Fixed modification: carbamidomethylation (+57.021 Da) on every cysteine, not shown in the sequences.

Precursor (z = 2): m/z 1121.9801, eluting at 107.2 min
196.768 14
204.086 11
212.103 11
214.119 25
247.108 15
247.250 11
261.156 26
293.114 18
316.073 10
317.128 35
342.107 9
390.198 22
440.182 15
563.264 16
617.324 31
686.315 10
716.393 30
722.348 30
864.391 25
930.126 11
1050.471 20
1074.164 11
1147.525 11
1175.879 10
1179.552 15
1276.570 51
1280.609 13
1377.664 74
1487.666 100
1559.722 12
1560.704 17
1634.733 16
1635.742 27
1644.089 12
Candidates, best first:
1) MGQYEFPNPEWSDVSEEAK 90%
Theoretical neutral mass: 2241.9525 Da | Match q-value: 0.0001 | Source protein: non-specific serine/threonine protein kinase (mapkapk2a, A0A8C4DGK8) | Species: Dicentrarchus labrax | Neutral mass: 2241.946 Da | Order taken from the database: M1-Q3, Y4-E5, P7-N8, P9-E10, S12-V14, S15-K19
Peak assignments: y5 (563.26) | y8 (864.39) | y9 (1050.47) | y11 (1276.57) | y13 (1487.67) | y14 (1634.73) | b3 (317.13) | internal YEF (440.18) | y14 iso1 (1635.74)

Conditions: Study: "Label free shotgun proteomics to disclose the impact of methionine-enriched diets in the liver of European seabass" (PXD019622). The sample is from Dicentrarchus labrax. Experimental condition: material: liver; time: 85 days of feeding. The protease here was trypsin. Note that the instrument was Q Exactive.